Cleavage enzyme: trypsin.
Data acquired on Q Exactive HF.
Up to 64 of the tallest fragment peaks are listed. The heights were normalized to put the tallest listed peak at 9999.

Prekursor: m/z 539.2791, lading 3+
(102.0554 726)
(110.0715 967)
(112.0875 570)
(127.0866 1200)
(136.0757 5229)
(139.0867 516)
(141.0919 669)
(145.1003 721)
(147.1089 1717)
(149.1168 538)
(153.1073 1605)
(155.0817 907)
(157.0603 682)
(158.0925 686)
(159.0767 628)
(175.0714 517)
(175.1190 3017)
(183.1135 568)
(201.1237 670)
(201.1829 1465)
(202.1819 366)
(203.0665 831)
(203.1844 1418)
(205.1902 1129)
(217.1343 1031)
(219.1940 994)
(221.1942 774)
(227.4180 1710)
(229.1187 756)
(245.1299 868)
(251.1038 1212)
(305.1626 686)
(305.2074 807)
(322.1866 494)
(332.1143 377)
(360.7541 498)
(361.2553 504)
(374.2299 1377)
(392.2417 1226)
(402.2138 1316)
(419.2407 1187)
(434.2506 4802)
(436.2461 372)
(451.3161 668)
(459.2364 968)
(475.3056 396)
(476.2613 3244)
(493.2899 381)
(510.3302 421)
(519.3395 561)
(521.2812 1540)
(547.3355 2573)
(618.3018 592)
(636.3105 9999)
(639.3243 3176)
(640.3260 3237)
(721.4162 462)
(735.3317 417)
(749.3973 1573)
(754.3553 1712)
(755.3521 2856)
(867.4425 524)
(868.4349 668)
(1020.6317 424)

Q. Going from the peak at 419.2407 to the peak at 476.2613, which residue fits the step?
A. It works out to 57.0206, which fits glycine (G) (residue mass 57.0215).

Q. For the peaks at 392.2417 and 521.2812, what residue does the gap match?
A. Between the peaks lies a gap of 129.0395, matching glutamate (E), for which the residue mass is 129.0426.

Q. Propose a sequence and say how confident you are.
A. [iTRAQ8plex]-SEDLLDYGPFR
Match confidence: near certain, 99%

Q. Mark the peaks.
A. immonium E = 102.0554 | immonium R-NH3 = 112.0875 | internal-GP-CO = 127.0866 | immonium Y = 136.0757 | internal-GP = 155.0817 | y1-NH3 = 158.0925 | y1 = 175.1190 | internal-DL-CO = 201.1237 | internal-PF-CO = 217.1343 | internal-DL = 229.1187 | internal-PF = 245.1299 | y2-NH3 = 305.1626 | y2 = 322.1866 | b1 = 392.2417 | y3-NH3 = 402.2138 | y3 = 419.2407 | y4-NH3 = 459.2364 | y4 = 476.2613 | a2 = 493.2899 | b2 = 521.2812 | b3-H2O = 618.3018 | b3 = 636.3105 | y5 = 639.3243 | b4 = 749.3973 | y6 = 754.3553 | y7 = 867.4425

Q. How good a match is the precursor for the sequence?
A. Calculation gives m/z 539.2805, hence an error of -2.6 ppm.

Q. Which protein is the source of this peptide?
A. Dolichyl-diphosphooligosaccharide--protein glycosyltransferase subunit 1 (A0A8C2RU68), residues 376 to 386; the same sequence is also encoded elsewhere (other genes: 2).

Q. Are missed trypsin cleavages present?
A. No missed sites.

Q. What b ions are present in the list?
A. b1, b2, b3 and b4.